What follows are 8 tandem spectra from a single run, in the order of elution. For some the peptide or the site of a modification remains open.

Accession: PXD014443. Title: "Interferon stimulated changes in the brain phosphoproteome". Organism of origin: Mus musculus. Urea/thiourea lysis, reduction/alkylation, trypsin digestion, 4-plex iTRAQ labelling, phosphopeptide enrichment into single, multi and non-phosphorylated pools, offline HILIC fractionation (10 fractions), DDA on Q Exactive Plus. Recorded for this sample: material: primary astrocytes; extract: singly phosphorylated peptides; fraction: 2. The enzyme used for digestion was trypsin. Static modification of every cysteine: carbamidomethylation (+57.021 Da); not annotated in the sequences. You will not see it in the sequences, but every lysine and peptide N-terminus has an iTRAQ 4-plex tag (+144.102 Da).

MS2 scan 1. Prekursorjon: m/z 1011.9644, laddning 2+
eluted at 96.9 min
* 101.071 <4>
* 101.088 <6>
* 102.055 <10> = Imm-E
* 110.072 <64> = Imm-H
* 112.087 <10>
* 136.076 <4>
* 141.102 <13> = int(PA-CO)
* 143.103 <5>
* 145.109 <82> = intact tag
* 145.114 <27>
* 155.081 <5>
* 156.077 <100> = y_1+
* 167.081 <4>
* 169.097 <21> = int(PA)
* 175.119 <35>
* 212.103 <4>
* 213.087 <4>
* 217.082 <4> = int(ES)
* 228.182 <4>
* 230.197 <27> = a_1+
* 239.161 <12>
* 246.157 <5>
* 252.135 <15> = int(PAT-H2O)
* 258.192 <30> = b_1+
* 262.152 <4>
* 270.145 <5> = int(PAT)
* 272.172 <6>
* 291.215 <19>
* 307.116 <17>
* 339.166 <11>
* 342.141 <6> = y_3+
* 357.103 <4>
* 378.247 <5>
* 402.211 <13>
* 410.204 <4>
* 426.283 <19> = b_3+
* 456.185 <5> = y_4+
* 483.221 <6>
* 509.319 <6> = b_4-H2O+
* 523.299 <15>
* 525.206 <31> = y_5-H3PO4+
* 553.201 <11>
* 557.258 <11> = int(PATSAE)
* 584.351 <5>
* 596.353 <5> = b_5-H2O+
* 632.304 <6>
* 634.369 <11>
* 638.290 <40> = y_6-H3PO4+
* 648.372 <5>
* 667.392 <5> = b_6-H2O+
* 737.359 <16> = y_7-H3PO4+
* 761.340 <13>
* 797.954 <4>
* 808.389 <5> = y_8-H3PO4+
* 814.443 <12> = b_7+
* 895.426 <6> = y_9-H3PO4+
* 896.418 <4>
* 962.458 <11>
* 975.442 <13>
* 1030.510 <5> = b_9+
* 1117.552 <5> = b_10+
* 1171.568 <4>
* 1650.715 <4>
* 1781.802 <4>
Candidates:
- LPATSAESESAVIS[Phospho]NGEH: confident, 99%
Organism: Mus musculus

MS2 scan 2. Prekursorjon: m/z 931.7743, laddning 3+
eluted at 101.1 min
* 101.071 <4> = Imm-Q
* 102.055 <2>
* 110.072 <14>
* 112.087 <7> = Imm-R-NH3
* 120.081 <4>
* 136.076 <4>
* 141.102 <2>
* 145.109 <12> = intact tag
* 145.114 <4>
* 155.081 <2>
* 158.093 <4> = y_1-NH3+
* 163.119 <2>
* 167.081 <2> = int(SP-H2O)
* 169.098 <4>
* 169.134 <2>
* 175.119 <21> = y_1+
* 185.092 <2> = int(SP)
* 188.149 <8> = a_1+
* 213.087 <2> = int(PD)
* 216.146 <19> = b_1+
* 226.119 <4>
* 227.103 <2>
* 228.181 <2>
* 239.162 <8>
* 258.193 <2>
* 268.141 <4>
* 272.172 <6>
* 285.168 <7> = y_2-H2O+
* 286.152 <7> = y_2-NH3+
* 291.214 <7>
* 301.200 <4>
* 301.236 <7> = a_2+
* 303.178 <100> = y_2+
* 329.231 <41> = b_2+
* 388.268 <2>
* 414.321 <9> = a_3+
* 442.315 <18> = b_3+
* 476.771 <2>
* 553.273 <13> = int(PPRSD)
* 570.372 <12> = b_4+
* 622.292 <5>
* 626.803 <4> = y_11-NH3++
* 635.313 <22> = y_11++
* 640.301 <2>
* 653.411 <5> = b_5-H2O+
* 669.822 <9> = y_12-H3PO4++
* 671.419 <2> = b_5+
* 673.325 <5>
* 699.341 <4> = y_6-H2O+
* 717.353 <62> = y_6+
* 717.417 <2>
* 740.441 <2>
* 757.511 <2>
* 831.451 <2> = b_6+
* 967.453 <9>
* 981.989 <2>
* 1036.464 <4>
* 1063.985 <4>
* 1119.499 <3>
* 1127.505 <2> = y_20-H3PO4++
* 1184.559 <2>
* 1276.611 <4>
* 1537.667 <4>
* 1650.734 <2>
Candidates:
- ALIQTCLNSPDS[Phospho]PPRSDPTTDQR: fairly confident, 95%
Organism: Mus musculus

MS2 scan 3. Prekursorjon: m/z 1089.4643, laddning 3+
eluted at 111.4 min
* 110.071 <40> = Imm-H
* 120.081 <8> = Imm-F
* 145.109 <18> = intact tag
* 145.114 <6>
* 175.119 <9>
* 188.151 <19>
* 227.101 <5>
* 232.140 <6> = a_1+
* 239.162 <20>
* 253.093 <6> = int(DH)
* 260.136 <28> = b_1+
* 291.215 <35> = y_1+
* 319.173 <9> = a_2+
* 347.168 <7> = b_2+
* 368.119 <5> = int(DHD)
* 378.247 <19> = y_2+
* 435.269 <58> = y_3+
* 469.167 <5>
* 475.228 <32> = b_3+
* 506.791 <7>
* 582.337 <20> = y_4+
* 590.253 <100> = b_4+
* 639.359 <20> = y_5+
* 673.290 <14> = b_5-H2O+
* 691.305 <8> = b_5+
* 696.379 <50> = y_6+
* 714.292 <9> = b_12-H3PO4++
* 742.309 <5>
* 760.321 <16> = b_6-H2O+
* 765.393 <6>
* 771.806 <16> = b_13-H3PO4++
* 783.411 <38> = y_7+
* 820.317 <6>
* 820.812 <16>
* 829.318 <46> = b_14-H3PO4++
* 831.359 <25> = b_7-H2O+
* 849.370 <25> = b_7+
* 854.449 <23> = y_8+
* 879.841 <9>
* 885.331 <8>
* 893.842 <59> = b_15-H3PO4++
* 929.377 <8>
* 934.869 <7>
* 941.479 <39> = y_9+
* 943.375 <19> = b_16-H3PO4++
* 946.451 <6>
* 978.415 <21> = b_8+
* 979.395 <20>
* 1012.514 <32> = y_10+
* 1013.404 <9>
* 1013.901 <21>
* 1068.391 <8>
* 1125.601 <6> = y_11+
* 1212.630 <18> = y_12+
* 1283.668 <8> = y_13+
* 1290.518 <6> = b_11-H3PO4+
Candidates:
- DSQDTSAEQS[Phospho]DHDDEVASLASASGGFGSK: confident, 99%
Organism: Mus musculus

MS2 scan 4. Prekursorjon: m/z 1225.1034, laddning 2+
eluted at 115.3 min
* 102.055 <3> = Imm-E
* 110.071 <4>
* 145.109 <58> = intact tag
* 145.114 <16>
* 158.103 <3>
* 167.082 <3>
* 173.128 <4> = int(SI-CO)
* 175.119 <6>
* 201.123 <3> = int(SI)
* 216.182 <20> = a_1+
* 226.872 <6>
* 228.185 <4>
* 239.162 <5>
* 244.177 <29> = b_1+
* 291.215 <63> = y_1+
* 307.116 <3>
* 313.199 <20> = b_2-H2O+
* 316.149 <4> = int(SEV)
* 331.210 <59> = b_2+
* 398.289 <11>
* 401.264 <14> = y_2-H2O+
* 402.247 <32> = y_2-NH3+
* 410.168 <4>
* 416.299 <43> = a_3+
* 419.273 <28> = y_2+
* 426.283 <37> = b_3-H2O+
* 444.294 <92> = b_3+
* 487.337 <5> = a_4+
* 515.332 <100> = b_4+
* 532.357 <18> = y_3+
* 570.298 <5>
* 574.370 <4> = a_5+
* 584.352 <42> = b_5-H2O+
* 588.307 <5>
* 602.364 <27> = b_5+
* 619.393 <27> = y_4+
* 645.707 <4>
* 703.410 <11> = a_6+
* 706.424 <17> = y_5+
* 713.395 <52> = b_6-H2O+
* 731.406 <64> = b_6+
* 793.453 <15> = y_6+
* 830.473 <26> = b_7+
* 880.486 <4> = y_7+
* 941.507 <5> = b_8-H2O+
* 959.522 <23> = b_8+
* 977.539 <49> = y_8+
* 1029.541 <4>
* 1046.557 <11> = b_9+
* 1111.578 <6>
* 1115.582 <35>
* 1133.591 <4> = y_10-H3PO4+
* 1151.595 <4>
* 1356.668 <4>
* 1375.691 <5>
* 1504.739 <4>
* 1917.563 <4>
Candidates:
- VSIASEVESTASS[Phospho]PSSSSLQK: tentative, 45%
- VSIASEVEST[Phospho]ASSPSSSSLQK: doubtful, 25%
- VSIASEVES[Phospho]TASSPSSSSLQK: doubtful, 20%
- VSIASEVESTAS[Phospho]SPSSSSLQK: doubtful, 10%
These differ only in where the modification sits.
Organism: Mus musculus

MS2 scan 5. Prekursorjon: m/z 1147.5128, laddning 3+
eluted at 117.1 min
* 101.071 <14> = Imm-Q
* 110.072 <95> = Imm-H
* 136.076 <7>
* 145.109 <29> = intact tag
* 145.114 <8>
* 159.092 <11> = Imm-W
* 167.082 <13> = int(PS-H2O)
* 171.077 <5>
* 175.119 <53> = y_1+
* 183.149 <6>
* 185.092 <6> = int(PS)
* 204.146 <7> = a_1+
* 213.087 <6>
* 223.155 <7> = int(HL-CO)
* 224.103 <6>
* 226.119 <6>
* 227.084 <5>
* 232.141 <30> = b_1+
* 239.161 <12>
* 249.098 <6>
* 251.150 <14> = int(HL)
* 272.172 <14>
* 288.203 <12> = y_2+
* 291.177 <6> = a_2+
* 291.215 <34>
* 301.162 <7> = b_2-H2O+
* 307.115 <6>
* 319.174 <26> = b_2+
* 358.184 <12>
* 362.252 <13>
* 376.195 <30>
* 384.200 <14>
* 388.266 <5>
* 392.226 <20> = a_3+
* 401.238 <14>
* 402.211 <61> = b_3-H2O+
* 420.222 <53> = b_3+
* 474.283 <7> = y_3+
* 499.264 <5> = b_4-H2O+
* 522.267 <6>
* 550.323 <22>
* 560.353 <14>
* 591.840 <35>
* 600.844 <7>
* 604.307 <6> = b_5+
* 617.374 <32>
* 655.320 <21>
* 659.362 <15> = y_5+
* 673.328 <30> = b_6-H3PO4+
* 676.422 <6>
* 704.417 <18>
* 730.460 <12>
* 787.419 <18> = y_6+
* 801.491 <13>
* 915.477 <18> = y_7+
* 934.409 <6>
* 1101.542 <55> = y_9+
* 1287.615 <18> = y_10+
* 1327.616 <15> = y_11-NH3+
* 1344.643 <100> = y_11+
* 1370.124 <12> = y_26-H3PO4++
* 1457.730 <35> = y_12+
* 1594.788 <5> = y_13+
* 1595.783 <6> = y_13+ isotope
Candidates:
- SSTPSS[Phospho]PTGTSSTDSGGQHLGWGEQQGQWLR: fairly confident, 90%
Organism: Mus musculus

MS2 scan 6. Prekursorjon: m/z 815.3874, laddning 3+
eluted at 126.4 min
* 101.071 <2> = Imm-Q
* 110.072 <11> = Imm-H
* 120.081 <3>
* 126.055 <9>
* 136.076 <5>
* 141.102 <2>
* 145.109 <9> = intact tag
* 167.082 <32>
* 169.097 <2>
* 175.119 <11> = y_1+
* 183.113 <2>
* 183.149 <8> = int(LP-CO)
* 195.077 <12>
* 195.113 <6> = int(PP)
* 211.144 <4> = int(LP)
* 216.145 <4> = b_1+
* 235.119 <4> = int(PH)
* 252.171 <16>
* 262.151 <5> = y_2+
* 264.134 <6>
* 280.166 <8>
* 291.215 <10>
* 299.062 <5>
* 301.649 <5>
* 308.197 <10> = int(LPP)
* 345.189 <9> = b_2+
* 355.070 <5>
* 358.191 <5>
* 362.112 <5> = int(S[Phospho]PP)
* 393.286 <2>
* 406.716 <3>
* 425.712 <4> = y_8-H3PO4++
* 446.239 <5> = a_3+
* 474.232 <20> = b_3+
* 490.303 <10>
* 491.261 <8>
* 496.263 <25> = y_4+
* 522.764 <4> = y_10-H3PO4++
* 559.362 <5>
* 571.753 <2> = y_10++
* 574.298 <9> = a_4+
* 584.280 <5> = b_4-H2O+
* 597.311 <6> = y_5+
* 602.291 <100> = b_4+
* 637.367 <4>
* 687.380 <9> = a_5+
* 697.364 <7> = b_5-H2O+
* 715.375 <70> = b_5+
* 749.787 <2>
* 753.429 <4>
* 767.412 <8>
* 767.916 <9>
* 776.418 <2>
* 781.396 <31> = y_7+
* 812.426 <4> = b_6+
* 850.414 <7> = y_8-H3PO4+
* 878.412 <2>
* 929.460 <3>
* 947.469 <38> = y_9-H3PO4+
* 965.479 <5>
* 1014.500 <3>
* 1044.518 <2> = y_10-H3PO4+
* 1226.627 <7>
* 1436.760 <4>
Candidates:
- AEEQLPPLLS[Phospho]PPS[Phospho]PSTPHSR: confident, 99%

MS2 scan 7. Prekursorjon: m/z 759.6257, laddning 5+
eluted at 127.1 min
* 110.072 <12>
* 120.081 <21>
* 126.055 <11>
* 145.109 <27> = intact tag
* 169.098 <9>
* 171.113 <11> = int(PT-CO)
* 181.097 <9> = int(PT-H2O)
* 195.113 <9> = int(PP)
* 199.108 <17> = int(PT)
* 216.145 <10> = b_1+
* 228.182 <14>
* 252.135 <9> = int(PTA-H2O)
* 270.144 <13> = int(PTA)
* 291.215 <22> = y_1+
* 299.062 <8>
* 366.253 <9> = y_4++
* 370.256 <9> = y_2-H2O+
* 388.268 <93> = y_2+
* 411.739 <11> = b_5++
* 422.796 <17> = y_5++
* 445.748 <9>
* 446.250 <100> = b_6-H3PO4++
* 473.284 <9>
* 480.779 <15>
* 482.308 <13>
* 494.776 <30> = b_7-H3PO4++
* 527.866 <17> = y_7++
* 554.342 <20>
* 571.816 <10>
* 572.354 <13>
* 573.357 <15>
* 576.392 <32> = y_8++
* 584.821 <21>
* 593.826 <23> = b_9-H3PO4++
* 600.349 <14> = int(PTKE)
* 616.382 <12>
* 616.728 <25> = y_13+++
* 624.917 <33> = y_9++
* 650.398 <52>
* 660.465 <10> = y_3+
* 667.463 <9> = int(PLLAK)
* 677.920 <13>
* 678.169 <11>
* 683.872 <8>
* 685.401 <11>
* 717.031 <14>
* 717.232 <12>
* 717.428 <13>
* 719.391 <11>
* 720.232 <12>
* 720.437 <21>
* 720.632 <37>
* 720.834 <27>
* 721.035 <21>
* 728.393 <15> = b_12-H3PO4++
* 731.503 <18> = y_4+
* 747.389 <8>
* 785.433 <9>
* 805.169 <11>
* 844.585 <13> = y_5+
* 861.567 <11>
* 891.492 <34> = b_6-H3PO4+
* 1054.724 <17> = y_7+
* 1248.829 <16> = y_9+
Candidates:
- AYGNKS[Phospho]PPTPTALLS[Phospho]PTKEPPPLLAKPK: leaning, 80%
- AYGNKS[Phospho]PPTPTALLSPT[Phospho]KEPPPLLAKPK: doubtful, 10%
These differ only in where the modification sits.
Organism: Mus musculus

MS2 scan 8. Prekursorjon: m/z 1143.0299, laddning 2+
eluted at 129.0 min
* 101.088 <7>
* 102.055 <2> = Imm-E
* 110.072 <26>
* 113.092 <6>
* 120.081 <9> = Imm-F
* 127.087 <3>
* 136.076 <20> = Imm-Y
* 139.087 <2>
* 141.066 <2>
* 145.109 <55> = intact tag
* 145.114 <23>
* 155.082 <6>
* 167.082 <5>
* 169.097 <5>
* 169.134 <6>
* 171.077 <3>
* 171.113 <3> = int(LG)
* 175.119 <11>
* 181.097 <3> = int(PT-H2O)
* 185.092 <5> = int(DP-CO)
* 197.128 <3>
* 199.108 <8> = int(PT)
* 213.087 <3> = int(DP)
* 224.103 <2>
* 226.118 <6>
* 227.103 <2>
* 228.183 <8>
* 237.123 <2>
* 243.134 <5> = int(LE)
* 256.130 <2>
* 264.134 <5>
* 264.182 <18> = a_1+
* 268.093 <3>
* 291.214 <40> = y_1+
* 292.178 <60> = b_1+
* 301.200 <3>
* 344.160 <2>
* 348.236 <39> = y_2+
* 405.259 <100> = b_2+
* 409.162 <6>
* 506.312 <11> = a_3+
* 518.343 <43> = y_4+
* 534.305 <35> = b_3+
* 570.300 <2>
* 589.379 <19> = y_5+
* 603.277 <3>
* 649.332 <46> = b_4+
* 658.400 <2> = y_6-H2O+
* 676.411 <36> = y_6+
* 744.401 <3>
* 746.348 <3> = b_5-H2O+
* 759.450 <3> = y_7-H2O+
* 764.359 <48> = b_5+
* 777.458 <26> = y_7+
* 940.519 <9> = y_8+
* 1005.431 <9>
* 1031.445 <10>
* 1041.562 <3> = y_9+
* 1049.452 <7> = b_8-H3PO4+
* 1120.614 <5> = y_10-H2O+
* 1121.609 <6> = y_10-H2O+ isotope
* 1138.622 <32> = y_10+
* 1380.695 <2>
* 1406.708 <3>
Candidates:
- FLEDDTS[Phospho]DPTYTSALGGK: tentative, 55%
- FLEDDT[Phospho]SDPTYTSALGGK: tentative, 45%
These differ only in where the modification sits.
Organism: Mus musculus